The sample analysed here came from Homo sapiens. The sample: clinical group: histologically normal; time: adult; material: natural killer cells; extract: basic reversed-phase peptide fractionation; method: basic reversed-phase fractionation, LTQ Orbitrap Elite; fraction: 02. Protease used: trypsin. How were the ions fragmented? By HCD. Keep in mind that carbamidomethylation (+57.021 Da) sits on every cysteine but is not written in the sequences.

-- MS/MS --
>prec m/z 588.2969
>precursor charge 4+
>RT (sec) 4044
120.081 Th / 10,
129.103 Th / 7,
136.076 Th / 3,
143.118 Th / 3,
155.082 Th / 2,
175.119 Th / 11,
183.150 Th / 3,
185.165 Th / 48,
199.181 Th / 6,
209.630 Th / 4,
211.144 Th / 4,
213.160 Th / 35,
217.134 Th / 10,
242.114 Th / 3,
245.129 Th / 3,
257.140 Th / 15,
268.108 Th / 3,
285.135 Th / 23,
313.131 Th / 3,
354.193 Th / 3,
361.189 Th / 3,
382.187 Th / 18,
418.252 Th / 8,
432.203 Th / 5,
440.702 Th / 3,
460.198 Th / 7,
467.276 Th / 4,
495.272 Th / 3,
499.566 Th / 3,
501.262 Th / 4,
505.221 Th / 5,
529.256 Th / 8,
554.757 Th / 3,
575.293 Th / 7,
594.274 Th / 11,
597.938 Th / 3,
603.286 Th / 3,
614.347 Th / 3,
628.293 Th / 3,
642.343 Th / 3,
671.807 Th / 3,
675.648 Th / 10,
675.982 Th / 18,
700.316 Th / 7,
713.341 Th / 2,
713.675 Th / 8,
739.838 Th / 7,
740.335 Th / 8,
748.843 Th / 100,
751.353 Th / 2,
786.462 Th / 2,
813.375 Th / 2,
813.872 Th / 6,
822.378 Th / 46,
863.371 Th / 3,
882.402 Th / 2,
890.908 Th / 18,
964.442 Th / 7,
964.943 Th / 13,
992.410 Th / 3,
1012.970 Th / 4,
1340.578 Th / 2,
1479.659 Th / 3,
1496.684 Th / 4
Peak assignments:
- 175.12: y1
- 418.25: y3
- 209.63: y3^2
- 751.35: y6
- 440.70: y7^2
- 505.22: y8^2
- 554.76: y9^2
- 628.29: y10^2
- 671.81: y11^2
- 700.32: y12^2
- 1496.68: y13
- 748.84: y13^2
- 499.57: y13^3
- 822.38: y14^2
- 890.91: y15^2
- 594.27: y15^3
- 964.44: y16^2
- 1012.97: y17^2
- 675.65: y17^3
- 713.34: y18^3
- 213.16: b2
- 603.29: y5-NH3
- 863.37: y7-NH3
- 992.41: y8-NH3
- 1479.66: y13-NH3
- 739.84: y13-H2O^2
- 740.34: y13-NH3^2
- 813.38: y14-H2O^2
- 813.87: y14-NH3^2
- 882.40: y15-NH3^2
- 467.28: b8-H2O^2
- 185.17: a2
- 155.08: internal PG
- 183.15: internal LP-CO
- 211.14: internal LP
- 217.13: internal PF-CO
- 242.11: internal PGS
- 245.13: internal PF
- 257.14: internal FH-CO
- 285.14: internal FH
- 382.19: internal PFH
- 432.20: internal FHF
- 495.27: internal LPFH
- 529.26: internal PFHF
- 120.08: immonium F
- 675.98: y17^3 isotope
- 964.94: y16^2 isotope
Candidate sequences:
1) VLLPFHFPGSFVEEMSDSRR, probability 99%
Formula: C107H160N28O30S; Calculated mass: 2349.1576 Da; Mass error: +0.4 ppm; Bonds covered: 15 of 19; Protein match: Protein THEMIS2 (THEMIS2, Q5TEJ8); Measured neutral mass: 2349.158 Da; Stretches of unproven order: V1-L2, M15-D17, S18-R19